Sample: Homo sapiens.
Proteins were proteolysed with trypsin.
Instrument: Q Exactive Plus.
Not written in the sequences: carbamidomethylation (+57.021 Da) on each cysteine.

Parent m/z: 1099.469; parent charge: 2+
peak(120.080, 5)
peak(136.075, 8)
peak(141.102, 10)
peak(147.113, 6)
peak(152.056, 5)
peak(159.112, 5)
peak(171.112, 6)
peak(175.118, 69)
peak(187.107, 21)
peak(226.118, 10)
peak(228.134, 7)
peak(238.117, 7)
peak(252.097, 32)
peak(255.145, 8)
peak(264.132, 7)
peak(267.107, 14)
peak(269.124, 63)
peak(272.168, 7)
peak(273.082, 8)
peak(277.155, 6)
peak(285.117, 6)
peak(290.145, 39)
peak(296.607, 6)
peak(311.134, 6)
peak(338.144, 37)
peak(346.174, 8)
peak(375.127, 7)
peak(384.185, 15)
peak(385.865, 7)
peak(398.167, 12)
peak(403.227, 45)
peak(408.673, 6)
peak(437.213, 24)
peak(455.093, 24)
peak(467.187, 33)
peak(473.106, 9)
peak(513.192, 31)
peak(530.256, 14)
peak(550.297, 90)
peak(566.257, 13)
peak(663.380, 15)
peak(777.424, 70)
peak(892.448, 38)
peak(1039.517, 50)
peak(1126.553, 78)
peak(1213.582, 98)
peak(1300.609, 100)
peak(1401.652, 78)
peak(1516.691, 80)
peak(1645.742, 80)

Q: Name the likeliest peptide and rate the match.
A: VSS(+79.97)QAEDTSSSFDNLFIDR (very likely, 95%)

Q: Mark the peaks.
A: 175.118: y1, 290.145: y2, 403.227: y3, 550.297: y4, 663.380: y5, 777.424: y6, 892.448: y7, 1039.517: y8, 1126.553: y9, 1213.582: y10, 1300.609: y11, 1401.652: y12, 1516.691: y13, 1645.742: y14, 187.107: b2, 384.185: b4-98, 159.112: a2, 228.134: internal NL, 120.080: immonium F

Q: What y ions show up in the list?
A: y1, y2, y3, y4, y5, y6, y7, y8, y9, y10, y11, y12, y13 and y14.

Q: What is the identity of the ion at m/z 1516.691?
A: The ion observed at m/z 1516.691 is y13. It represents the last 13 residues (DTSSSFDNLFIDR), charge 1+.